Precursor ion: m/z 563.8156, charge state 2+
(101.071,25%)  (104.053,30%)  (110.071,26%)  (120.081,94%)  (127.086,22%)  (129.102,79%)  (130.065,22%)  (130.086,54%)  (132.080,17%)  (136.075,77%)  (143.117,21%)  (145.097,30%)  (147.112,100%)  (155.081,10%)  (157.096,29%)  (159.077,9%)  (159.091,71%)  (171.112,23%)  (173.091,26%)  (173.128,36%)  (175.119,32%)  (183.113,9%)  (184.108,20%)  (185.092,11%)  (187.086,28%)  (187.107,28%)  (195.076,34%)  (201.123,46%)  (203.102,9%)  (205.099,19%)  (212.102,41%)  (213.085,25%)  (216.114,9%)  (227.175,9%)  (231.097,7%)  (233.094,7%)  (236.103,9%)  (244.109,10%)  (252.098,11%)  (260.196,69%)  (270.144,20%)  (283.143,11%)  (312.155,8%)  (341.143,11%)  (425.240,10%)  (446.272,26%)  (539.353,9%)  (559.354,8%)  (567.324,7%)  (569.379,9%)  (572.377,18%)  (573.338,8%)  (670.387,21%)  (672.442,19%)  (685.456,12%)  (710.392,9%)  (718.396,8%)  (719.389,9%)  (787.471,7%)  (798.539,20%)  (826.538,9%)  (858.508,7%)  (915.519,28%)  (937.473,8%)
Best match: NPGADLLWLK (prob. 99%)
Modified residues: none; Molecular formula: C53H83N13O14; Calculated mass: 1125.6182 Da; Precursor mass error: -1.4 ppm; Share of listed intensity explained: 38%; Bonds covered: 8 of 9; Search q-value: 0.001; Neutral mass: 1125.617 Da
Interpreted peaks:
mz,ion
147.11,y1
260.20,y2
446.27,y3
559.35,y4
672.44,y5
787.47,y6
858.51,y7
915.52,y8
212.10,b2
129.10,y1-H2O
130.09,y1-NH3
195.08,b2-NH3
252.10,b3-NH3
184.11,a2
341.14,internal-PGAD
159.09,immonium W

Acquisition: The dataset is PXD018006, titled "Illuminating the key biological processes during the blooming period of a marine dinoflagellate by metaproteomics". organism=Prorocentrum donghaiense. Recorded for this sample: material: cells (field phytoplankton); setting: coastal sea, dinoflagellate bloom area; extract: tryptic peptides, high-pH reversed-phase fraction. Digestion was done with trypsin. How were the spectra acquired? On Q Exactive HF, using HCD.